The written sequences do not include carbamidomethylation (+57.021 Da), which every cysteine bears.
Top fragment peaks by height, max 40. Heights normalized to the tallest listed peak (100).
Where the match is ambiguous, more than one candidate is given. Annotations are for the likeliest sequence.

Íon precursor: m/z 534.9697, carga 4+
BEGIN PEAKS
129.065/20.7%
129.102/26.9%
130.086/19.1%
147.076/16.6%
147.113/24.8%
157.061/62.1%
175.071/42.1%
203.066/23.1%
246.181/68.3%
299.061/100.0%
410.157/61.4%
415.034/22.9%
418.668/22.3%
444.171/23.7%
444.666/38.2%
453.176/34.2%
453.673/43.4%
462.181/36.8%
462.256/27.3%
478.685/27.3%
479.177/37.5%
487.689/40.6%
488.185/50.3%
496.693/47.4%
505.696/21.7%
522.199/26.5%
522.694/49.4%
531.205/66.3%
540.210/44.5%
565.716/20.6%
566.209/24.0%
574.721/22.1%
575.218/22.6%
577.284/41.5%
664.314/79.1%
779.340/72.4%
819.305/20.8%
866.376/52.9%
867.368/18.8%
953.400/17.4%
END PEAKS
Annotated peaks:
ion	m/z
y1-H2O	129.10
y1-NH3	130.09
int. SS-CO	147.08
y1	147.11
int. SS-H2O	157.06
int. SS	175.07
int. SD	203.07
y2	246.18
b8-NH3^2	410.16
b8^2	418.67
b9-H2O^2	453.18
b9-NH3^2	453.67
b9^2	462.18
y4	462.26
b10-H2O^2	496.69
b10^2	505.70
b11-H2O^2	540.21
y5	577.28
y6	664.31
y7	779.34
b8-NH3	819.31
y8	866.38
y9	953.40
Assignment: QGHHSSSDSSSSSSDSDTDVK - 99%
Modified residues: none | Chemical formula: C80H125N27O42 | Monoisotopic mass: 2135.8475 Da | Precursor mass error: +1.0 ppm | Bonds covered: 11 of 20 | From protein: Immortalization up-regulated protein (IMUP, Q9GZP8) | Position in protein: 47-67 | Taxon: Homo sapiens | Observed mass: 2135.850 Da

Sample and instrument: The origin of the sample is Homo sapiens. Experimental condition: material: colorectal tissue, microdissected cells (FFPE); clinical group: adenoma. Enzymatic digestion was performed using trypsin. How were the ions fragmented? By HCD.